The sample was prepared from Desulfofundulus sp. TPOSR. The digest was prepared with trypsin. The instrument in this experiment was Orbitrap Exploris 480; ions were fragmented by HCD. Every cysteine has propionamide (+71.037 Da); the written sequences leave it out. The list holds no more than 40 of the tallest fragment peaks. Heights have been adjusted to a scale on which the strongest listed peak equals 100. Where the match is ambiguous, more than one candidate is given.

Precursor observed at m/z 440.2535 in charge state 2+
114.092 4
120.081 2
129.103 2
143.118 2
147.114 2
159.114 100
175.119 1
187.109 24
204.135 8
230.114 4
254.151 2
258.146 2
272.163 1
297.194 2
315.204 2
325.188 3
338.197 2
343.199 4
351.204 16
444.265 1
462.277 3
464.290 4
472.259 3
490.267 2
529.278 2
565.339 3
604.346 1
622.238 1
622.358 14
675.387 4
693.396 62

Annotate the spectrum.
{"147.11": "y1+ +K", "204.14": "y2+ +G", "351.20": "y3+ +F", "464.29": "y4+ +L", "565.34": "y5+ +T", "622.36": "y6+ +G", "693.40": "y7+ +A", "187.11": "b2+ +SV", "258.15": "b3+ +A", "129.10": "y1-H2O+", "604.35": "y6-H2O+", "675.39": "y7-H2O+", "338.20": "y7-H2O++", "159.11": "a2+", "230.11": "int AGT", "254.15": "int GTL-H2O", "272.16": "int GTL", "343.20": "int AGTL", "120.08": "imm. F"}

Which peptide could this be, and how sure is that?
SVAGTLFGK
Reliability: secure, 99%
Alternative assignments: none in contention

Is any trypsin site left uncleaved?
Zero missed sites.

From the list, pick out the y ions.
y1, y2, y3, y4, y5, y6 and y7.